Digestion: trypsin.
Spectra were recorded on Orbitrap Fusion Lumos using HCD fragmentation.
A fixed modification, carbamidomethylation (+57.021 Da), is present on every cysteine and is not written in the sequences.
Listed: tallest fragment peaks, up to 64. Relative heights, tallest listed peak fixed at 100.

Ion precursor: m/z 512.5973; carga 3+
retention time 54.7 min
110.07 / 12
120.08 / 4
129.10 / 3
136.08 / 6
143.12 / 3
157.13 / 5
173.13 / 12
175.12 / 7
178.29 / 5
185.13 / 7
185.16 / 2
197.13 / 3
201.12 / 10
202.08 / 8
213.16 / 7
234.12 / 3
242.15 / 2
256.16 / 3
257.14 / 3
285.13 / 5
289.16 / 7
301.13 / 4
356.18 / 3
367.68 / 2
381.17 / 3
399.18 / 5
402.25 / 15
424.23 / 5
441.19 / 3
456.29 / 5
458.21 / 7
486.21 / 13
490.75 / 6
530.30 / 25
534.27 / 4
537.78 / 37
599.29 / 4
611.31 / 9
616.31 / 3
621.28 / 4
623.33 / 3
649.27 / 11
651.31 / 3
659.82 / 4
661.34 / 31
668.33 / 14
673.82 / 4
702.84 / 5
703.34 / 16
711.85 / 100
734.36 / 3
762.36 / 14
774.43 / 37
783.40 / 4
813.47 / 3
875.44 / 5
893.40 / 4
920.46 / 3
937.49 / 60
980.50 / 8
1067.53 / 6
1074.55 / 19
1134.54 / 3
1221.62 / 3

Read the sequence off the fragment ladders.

Precursor m/z 512.5973 at 3+ works out to 1534.770 Da neutral mass.

With water plus a proton (19.018) as the starting point, the y ladder from the C-terminus reads:
y1 175.12: +156.10 = R
y2 289.16: +114.04 = N
y3 402.25: +113.09 = L/I
y4 530.30: +128.05 = Q
y5 661.34: +131.04 = M
y6 774.43: +113.09 = L/I
y7 937.49: +163.06 = Y
y8 1074.55: +137.06 = H
y9 1221.62: +147.07 = F
Delta mass, final y ion to intact peptide (MH+): 314.16 = a gap consistent with K + W, or Q + W

The b-ion series, read from the N-terminus, with a start of 1.007 (one proton):
b2 201.12: +200.11 = a gap consistent with L/I + S, or T + V
b? 599.29: +398.17 = a gap, not read here
b? 762.36: +163.07 = Y
b? 875.44: +113.08 = L/I
b? 1134.54: +259.10 = a gap consistent with C(+57.02) + V, or M + Q
The whole peptide (MH+ - H2O) lies 383.23 above the last b ion, matching a gap, not read here

Between the cleavages of b 201.12 and y 1221.62, by the precursor mass: 114.04 = N

So far the sequence reads (200.11 Da)NFHYLMQLNR, with masses in place of the unread parts. L = Leu or Ile.

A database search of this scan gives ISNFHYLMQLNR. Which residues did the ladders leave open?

200.11: IS, 200.116 by calculation
Peptide mass: 1534.771 Da (calculated).

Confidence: 0.99
Annotation:
y1 +R: 175.12
y2 +N: 289.16
y3 +L: 402.25
y4 +Q: 530.30
y5 +M: 661.34
y6 +L: 774.43
y7 +Y: 937.49
y8 +H: 1074.55
y8++: 537.78
y9 +F: 1221.62
y9++: 611.31
y10++ +N: 668.33
y11++ +S: 711.85
b2 +IS: 201.12
b5 +NFH: 599.29
b6 +Y: 762.36
b7 +L: 875.44
b9 +MQ: 1134.54
y4-NH3++: 257.14
y7-NH3: 920.46
y10-NH3++: 659.82
y11-H2O++: 702.84
y11-NH3++: 703.34
a2: 173.13
a6: 734.36
internal SN: 202.08
internal QL: 242.15
internal FH: 285.13
internal HY: 301.13
internal NFH: 399.18
internal SNFH: 486.21
imm H: 110.07
imm F: 120.08
imm Y: 136.08